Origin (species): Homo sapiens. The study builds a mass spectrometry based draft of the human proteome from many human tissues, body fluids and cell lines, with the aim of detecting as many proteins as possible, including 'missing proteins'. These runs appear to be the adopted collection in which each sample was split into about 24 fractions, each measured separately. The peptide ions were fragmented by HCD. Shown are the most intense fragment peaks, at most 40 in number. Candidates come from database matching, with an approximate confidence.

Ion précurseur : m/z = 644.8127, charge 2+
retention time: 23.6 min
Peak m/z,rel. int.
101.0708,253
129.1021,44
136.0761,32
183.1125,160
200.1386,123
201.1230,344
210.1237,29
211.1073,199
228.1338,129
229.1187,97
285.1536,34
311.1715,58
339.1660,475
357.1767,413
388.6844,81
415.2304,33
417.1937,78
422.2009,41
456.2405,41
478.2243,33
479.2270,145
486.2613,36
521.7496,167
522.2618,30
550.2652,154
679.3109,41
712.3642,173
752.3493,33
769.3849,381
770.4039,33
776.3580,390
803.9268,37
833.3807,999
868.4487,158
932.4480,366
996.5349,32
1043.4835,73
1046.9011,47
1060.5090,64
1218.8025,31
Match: EVQVGPEAGM[+15.9949]QK 0.99
Modified residues: oxidation on M10 | Mass error: -1.6 ppm | Backbone bonds with an ion: 8 of 11 | Species: Homo sapiens | Neutral mass: 1287.611 Da | Order not fixed by the main ion series: E1-V2, M10-K12
Fragment matches: y(3) at 422.20, y(4) at 479.23, y(5) at 550.27, y(6) at 679.31, y(7) at 776.36, y(7) 2+ at 388.68, y(8) at 833.38, y(8) 2+ at 417.19, y(9) at 932.45, y(10) at 1060.51, b(2) at 229.12, b(3) at 357.18, b(4) at 456.24, y(1)-H2O at 129.10, y(4)-CH4SO at 415.23, y(7)-CH4SO at 712.36, y(8)-CH4SO at 769.38, y(9)-CH4SO at 868.45, y(10)-NH3 at 1043.48, y(10)-H2O 2+ at 521.75, b(2)-H2O at 211.11, b(3)-H2O at 339.17, a(2) at 201.12, VQ-CO internal at 200.14, VQ internal at 228.13, QVG internal at 285.15, imm. Q at 101.07